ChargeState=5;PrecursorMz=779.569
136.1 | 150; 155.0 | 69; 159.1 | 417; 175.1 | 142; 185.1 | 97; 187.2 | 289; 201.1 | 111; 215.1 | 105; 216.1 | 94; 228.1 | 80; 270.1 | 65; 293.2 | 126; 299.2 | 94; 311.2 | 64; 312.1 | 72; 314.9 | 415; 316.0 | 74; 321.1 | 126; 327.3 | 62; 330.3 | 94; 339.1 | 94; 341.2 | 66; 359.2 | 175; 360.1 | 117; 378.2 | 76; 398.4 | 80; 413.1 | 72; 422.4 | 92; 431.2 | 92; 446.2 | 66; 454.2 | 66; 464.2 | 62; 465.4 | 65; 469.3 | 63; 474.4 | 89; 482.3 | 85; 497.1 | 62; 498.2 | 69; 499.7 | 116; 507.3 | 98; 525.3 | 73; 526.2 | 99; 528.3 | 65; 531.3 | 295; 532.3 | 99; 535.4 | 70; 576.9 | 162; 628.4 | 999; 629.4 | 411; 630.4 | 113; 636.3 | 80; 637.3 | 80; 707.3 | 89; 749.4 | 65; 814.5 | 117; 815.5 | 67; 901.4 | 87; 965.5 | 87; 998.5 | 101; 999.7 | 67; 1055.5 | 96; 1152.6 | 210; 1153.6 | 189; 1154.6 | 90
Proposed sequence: no reliable match
Observed mass: 3892.809 Da

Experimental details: The sample originates from Mus musculus. The instrument used was Orbitrap Fusion Lumos. MS2 resolution: low (0.5 m/z tolerance).